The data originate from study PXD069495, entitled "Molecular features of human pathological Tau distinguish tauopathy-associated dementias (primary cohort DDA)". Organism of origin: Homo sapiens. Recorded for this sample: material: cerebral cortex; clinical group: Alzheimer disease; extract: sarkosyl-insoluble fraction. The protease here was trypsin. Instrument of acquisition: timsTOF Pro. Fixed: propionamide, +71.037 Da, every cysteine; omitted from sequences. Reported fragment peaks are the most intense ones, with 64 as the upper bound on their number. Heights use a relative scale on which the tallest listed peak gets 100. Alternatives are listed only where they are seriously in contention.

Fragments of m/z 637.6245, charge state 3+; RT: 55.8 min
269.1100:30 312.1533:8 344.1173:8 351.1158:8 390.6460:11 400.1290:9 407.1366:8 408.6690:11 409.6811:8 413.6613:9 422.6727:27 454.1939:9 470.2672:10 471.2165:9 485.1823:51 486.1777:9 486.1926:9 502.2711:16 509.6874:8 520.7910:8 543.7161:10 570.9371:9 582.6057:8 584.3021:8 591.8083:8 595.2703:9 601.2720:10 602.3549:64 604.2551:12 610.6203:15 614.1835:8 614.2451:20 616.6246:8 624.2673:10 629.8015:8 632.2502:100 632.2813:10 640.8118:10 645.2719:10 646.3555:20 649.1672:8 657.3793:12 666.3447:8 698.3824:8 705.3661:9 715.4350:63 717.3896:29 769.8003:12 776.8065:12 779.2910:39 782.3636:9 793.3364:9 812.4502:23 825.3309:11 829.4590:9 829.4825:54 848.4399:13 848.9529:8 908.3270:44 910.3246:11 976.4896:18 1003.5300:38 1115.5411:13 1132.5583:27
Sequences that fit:
#1 HMSEFM[Oxidation]ECNLNELVK, almost certain, 99%
Modified residues: oxidation on M6
Chemical formula: C80H127N21O27S3
Bonds covered: 9 of 14
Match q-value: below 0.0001
From protein: Proteasome subunit alpha type-1 (PSMA1, P25786)
Protein's organism: Homo sapiens
Precursor neutral mass: 1909.852 Da
Residues whose order the peaks leave open: H1-M2, S3-E4, N11-E12, L13-K15
Fragment matches:
269.1100 30 b2+
312.1533 8 none
344.1173 8 none
351.1158 8 none
390.6460 11 none
400.1290 9 none
407.1366 8 none
408.6690 11 none
409.6811 8 none
413.6613 9 none
422.6727 27 none
454.1939 9 none
470.2672 10 internal LNEL
471.2165 9 none
485.1823 51 b4+
486.1777 9 none
486.1926 9 none
502.2711 16 y8++
509.6874 8 none
520.7910 8 none
543.7161 10 none
570.9371 9 none
582.6057 8 none
584.3021 8 none
591.8083 8 none
595.2703 9 none
601.2720 10 none
602.3549 64 y5+
604.2551 12 a5+
610.6203 15 none
614.1835 8 none
614.2451 20 b5-H2O+
616.6246 8 none
624.2673 10 none
629.8015 8 none
632.2502 100 b5+
632.2813 10 none
640.8118 10 none
645.2719 10 none
646.3555 20 none
649.1672 8 none
657.3793 12 none
666.3447 8 none
698.3824 8 none
705.3661 9 none
715.4350 63 y6+
717.3896 29 none
769.8003 12 none
776.8065 12 b12++
779.2910 39 b6+
782.3636 9 none
793.3364 9 none
812.4502 23 y7-NH3+
825.3309 11 none
829.4590 9 none
829.4825 54 y7+
848.4399 13 none
848.9529 8 none
908.3270 44 b7+
910.3246 11 none
976.4896 18 none
1003.5300 38 y8+
1115.5411 13 y9-NH3+
1132.5583 27 y9+